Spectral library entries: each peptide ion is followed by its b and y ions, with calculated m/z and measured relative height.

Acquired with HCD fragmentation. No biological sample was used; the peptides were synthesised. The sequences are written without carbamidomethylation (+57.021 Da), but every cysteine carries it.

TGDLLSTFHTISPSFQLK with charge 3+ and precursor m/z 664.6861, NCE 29
(147.113 31) y1
(159.076 37) b2
(260.197 16) y2
(268.166 12) y4²⁺
(274.103 99) b3
(387.187 41) b4
(500.271 11) b5
(537.267 8) b10²⁺
(579.319 26) y10²⁺
(622.356 9) y5
(637.325 21) b12²⁺
(703.377 14) y12²⁺
(719.409 31) y6
(729.367 10) b14²⁺
(746.893 100) y13²⁺
(803.435 100) y14²⁺
(806.441 35) y7
(859.977 38) y15²⁺
(917.491 45) y16²⁺
(919.525 19) y8
(946.002 25) y17²⁺

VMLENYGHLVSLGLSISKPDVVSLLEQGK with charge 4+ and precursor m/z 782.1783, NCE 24
(147.113 6) y1
(231.116 58) b2
(332.193 10) y3
(344.200 15) b3
(344.205 15) y6²⁺
(387.721 13) y7²⁺
(461.235 22) y4
(472.718 4) b8²⁺
(473.243 5) b4
(529.260 17) b9²⁺
(574.320 31) y5
(578.795 19) b10²⁺
(592.830 9) y11²⁺
(622.311 14) b11²⁺
(628.366 5) y18³⁺
(657.377 8) y19³⁺
(678.853 5) b12²⁺
(687.404 12) y6
(690.400 5) y20³⁺
(700.393 22) y13²⁺
(707.363 45) b13²⁺
(756.935 29) y14²⁺
(763.905 16) b14²⁺
(774.436 47) y7
(784.759 9) b22³⁺
(800.451 70) y15²⁺
(807.421 16) b15²⁺
(856.993 21) y16²⁺
(873.504 9) y8
(885.504 93) y17²⁺
(928.171 24) y26³⁺
(942.046 7) y18²⁺
(965.866 100) y27³⁺
(971.527 13) b18²⁺
(985.562 32) y19²⁺
(1009.546 22) y28³⁺
(1127.101 14) b21²⁺
(1184.652 9) y11

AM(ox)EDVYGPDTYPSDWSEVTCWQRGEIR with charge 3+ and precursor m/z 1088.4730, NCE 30
(175.119 16) y1
(219.080 45) b2
(288.203 26) y2
(348.122 24) b3
(463.149 75) b4
(474.267 4) y4
(562.218 47) b5
(603.296 4) y9²⁺
(725.281 16) b6
(782.303 10) b7
(853.907 75) y13²⁺
(911.420 4) y14²⁺
(1003.463 51) y16²⁺
(1084.995 21) y17²⁺
(1135.518 50) y18²⁺
(1241.558 57) y20²⁺
(1270.069 100) y21²⁺
(1351.601 64) y22²⁺
(1401.135 7) y23²⁺

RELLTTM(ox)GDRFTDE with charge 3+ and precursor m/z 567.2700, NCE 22
(148.060 51) y1
(256.663 1) b4²⁺
(263.087 54) y2
(286.151 1) b2
(307.187 6) b5²⁺
(357.711 2) b6²⁺
(364.135 9) y3
(399.235 8) b3
(420.180 10) y7²⁺
(431.229 5) b7²⁺
(459.739 3) b8²⁺
(493.698 37) y8²⁺
(511.203 7) y4
(512.319 22) b4
(517.253 1) b9²⁺
(544.222 38) y9²⁺
(594.745 8) y10²⁺
(595.303 10) b10²⁺
(613.367 36) b5
(651.288 1) y11²⁺
(667.305 5) y5
(668.838 26) b11²⁺
(714.414 27) b6
(719.361 85) b12²⁺
(776.875 100) b13²⁺
(782.332 8) y6
(839.353 55) y7
(861.450 3) b7
(986.388 21) y8
(1087.436 5) y9
(1188.484 1) y10

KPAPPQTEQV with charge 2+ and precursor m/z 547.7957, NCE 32
(118.086 19) y1
(226.155 28) b2
(246.145 29) y2
(297.192 46) b3
(310.182 9) b6²⁺
(360.706 13) b7²⁺
(375.187 2) y3
(394.245 14) b4
(425.227 14) b8²⁺
(476.235 4) y4
(489.256 11) b9²⁺
(491.298 5) b5
(619.356 63) b6
(701.346 7) y6
(720.404 38) b7
(798.399 33) y7
(849.446 100) b8
(869.436 3) y8
(977.505 38) b9

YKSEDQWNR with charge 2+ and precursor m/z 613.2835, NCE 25
(175.119 3) y1
(289.162 3) y2
(292.166 36) b2
(379.198 4) b3
(467.704 1) y7²⁺
(475.241 4) y3
(508.240 3) b4
(531.752 27) y8²⁺
(603.300 21) y4
(623.267 14) b5
(718.327 8) y5
(751.326 2) b6
(847.369 9) y6
(934.401 100) y7
(937.405 1) b7
(1051.448 1) b8
(1062.496 1) y8

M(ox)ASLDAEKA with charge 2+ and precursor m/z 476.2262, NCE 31
(218.150 100) y2
(219.080 86) b2
(306.112 21) b3
(347.193 29) y3
(418.230 53) y4
(533.257 69) y5
(605.260 6) b6
(646.341 40) y6
(733.373 90) y7
(804.410 36) y8